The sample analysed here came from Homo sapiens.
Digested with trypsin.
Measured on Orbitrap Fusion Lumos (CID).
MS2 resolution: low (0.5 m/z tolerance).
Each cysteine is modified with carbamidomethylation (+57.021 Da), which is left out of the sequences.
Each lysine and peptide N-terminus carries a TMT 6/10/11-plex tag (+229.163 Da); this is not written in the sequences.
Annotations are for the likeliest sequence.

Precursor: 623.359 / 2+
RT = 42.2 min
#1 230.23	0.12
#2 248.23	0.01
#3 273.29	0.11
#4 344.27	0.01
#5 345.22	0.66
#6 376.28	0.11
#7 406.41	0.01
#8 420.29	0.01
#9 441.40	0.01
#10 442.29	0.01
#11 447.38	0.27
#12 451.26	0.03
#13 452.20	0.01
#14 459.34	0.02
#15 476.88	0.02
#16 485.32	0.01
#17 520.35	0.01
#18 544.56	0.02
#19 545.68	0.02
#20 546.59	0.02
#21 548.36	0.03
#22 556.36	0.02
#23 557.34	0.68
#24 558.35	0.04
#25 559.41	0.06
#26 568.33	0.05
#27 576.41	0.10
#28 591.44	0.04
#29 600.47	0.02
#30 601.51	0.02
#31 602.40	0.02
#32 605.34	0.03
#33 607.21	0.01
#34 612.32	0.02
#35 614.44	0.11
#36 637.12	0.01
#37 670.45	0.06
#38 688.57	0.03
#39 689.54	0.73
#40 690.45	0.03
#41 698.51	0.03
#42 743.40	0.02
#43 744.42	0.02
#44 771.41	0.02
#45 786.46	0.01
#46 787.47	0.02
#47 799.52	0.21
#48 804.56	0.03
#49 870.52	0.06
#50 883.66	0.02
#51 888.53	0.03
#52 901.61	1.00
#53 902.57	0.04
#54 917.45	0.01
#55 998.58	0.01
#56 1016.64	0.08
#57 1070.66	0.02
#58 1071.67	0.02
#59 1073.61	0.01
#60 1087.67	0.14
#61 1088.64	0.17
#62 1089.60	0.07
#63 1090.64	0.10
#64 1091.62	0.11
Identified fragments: 901.61 y6, 689.54 y4, 557.34 b3, 345.22 b1, 447.38 y2, 799.52 b5, 614.44 precursor-H2O++, 376.28 y1, 576.41 y3, 870.52 b6, 670.45 b4, 559.41 y3-NH3, 902.57 y6 M+1, 451.26 y6++, 690.45 y4 M+1, 804.56 y5
First choice: DPDLEAK 0.99
Chemical formula: C49[13C]8H94N10[15N]2O18
Calculated mass: 1244.7018 Da
Intensity explained: 71%
Bond coverage: 6 of 6
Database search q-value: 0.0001
Species: Homo sapiens
Precursor neutral mass: 1244.703 Da
Order taken from the database: none